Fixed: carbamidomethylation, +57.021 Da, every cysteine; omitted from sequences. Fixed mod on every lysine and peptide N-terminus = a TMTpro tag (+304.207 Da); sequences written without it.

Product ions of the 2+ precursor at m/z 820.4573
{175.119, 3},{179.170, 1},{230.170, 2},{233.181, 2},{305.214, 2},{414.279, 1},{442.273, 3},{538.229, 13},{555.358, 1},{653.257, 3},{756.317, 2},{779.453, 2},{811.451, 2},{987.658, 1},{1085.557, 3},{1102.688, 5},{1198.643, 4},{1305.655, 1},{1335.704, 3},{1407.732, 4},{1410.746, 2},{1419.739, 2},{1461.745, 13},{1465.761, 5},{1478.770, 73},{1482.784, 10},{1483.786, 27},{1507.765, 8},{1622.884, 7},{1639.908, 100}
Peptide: HLKDEM(diox)AR (confidence 40%)
Labelled peaks:
175.119 y1 +R
538.229 y4 +EM(diox)A
653.257 y5 +D
1085.557 y6 +K
1198.643 y7 +L
442.273 b1 +H
555.358 b2 +L
987.658 b3 +K
1102.688 b4 +D
414.279 a1
811.451 precursor-H2O++
1639.908 precursor
305.214 cleaved tag

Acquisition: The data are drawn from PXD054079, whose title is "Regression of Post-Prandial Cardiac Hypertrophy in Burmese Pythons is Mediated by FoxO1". Origin (species): Python bivittatus. The sample: material: heart ventricle tissue; mixed: pooled feeding timepoints (TMT multiplex). Protease used: trypsin. Spectra were acquired on Q Exactive HF-X. Fragment peaks have been charge-reduced to 1+ wherever their charge could be determined.